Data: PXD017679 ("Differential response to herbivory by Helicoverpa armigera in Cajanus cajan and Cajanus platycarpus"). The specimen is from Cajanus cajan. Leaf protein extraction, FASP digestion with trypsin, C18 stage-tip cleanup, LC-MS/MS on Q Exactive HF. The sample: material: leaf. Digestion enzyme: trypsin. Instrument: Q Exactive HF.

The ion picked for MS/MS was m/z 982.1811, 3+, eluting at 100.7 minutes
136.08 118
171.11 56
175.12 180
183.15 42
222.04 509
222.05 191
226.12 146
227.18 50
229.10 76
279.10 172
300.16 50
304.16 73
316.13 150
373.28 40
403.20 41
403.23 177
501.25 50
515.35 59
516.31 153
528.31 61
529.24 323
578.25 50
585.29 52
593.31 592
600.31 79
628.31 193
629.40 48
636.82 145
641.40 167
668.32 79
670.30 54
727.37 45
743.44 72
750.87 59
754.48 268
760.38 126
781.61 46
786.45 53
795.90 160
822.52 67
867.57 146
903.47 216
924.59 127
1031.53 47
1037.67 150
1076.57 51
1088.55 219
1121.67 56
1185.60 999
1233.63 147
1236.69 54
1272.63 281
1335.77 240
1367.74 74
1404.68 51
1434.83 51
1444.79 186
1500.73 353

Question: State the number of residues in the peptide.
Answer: It has 26 residues.

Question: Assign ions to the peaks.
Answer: y1 +R 175.12 | y2 +E 304.16 | y3 +V 403.23 | y4 +I 516.31 | y5 +I 629.40 | y6 +N 743.44 | y7 +C[+57.0215] 903.47 | y8 +Q 1031.53 | y9 +G 1088.55 | y10 +P 1185.60 | y10++ 593.31 | y11 +S 1272.63 | y11++ 636.82 | y13 +PM 1500.73 | y13++ 750.87 | b5 528.31 | b6 +L 641.40 | b7 +I 754.48 | b8 +I 867.57 | b9 +G 924.59 | b10 +I 1037.67 | b13 +YDE 1444.79 | y11-NH3++ 628.31 | IG internal 171.11 | LI internal 227.18 | PM internal 229.10 | YD internal 279.10 | PMS internal 316.13 | C[+57.0215]NII internal 501.25 | PGQC[+57.0215]NI internal 670.30 | immonium Y 136.08

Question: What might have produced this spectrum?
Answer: KTNLALIIGIYDEPMSPGQC[+57.0215]NIIVER (prob. 0.99)

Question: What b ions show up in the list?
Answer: b5, b6, b7, b8, b9, b10 and b13.